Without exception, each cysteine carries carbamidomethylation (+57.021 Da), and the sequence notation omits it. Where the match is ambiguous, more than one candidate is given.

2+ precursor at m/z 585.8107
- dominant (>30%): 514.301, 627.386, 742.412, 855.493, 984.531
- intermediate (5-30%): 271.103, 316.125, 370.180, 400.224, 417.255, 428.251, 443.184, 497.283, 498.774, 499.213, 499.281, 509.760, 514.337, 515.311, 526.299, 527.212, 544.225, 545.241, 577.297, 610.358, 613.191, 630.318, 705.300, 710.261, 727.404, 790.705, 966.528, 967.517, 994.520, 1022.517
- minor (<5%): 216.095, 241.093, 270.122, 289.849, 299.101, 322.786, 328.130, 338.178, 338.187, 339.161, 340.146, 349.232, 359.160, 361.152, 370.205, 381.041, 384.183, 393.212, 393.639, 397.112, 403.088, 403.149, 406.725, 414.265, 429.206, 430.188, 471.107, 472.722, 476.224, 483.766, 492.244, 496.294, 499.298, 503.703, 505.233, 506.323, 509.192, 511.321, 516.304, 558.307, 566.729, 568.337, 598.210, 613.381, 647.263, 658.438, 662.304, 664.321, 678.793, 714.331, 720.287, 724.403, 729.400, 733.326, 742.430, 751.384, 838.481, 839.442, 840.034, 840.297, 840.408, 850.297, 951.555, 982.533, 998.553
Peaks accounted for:
y3	417.255
y4	514.301
y5	627.386
y6	742.412
y7	855.493
y7 2+	428.251
y8	984.531
b2	316.125
b3	429.206
b4	544.225
y3-NH3	400.224
y4-H2O	496.294
y4-NH3	497.283
y5-NH3	610.358
y6-H2O	724.403
y8-H2O	966.528
y8-NH3	967.517
y8-H2O 2+	483.766
parent-NH3 2+	577.297
Leading candidate: WELDLPNRK
Match confidence: 0.99
Bond coverage: 6 of 8
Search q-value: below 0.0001
Precursor neutral mass: 1169.607 Da
Specificity: one end was not made by the enzyme

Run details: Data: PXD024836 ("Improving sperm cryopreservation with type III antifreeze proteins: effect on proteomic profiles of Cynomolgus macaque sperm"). Sample conditions: organism: Macaca fascicularis; material: sperm. The protein sample was treated with trypsin for digestion. MS used: timsTOF Pro.